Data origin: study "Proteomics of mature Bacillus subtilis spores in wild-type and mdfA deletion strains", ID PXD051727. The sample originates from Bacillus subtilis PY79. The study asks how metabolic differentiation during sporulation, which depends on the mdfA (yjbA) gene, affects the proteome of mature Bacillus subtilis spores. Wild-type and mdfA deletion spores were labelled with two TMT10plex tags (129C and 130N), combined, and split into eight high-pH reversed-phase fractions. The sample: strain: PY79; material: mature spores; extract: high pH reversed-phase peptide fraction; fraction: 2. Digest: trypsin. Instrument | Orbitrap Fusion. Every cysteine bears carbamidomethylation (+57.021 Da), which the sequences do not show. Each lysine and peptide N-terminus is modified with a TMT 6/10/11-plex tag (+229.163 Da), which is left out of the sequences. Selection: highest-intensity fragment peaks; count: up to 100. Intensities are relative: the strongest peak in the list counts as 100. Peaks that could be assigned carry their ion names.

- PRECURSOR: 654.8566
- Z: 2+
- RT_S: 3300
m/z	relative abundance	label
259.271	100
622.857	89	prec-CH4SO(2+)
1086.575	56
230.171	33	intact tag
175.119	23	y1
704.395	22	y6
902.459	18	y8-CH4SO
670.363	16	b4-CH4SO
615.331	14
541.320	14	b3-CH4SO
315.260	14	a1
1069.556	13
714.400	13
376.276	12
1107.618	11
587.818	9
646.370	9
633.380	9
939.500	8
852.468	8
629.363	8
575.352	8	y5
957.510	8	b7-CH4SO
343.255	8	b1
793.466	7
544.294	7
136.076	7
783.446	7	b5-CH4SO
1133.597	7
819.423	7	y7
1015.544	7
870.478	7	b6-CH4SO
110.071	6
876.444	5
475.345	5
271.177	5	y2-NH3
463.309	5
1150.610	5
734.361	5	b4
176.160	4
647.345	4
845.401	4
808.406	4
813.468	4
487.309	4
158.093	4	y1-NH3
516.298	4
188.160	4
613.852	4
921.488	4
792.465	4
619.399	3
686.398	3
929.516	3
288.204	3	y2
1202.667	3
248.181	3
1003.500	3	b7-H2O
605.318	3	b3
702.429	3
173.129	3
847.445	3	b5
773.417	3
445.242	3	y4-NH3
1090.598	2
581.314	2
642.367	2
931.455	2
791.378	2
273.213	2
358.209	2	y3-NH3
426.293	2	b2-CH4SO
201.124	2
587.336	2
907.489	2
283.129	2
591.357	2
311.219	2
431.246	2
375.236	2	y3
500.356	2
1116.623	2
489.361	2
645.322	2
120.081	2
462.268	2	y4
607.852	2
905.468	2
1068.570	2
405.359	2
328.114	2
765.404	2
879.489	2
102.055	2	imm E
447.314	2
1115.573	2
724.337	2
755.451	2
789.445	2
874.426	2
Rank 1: LM(+15.99)DELSSIR (prob. 90%)
Modifications: oxidation on M2 | Elemental formula: C52[13C]4H98N13[15N]O19S | Calculated monoisotopic mass: 1307.6958 Da | Mass error: +2.2 ppm | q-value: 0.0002 | Protein's organism: Bacillus subtilis | Precursor neutral mass: 1307.699 Da | Stretches of unproven order: none
Apparently also in the isolation window: AGGEAVVVQGDVTKEEDVK (4+), giving 376.28 = y1, 475.35 = y2, 544.29 = b4, 615.33 = b5, 714.40 = b6, 813.47 = b7